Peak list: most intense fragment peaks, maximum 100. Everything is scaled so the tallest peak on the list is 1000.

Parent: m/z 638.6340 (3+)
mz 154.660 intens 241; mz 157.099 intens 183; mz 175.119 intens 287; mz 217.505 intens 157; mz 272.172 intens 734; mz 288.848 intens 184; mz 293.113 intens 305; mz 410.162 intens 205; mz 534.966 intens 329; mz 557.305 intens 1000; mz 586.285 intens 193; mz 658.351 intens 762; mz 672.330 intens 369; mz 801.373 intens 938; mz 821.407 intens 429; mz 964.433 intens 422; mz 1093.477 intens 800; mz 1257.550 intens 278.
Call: (+57.02)-RLSEEEYEYTGVEPR
Probability correct: 35%
Competing matches: RLSE(+57.02)EEYEYTGVEPR (15%); RLSEE(+57.02)EYEYTGVEPR (15%)
Too few site-determining ions to place the modification firmly.
Matched peaks, assuming the first: y_5 at 557.305 | b_6 at 801.373 | b_8 at 1093.477 | y_6 at 658.351 | y_2 at 272.172 | y_7 at 821.407 | b_7 at 964.433 | b_5 at 672.330 | int EY at 293.113 | y_1 at 175.119

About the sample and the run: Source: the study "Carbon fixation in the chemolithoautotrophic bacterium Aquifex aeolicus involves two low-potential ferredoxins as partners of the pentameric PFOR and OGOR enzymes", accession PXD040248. The sample analysed here came from Aquifex aeolicus. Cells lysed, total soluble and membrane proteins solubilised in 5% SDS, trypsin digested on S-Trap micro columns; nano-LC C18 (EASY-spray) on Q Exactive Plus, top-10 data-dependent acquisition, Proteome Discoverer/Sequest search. Conditions of this sample: strain: VF5; material: cells; medium: SME mineral medium with H2/CO2 and thiosulfate; time: late exponential phase; extract: soluble fraction. enzyme=trypsin. Precursors were fragmented using HCD.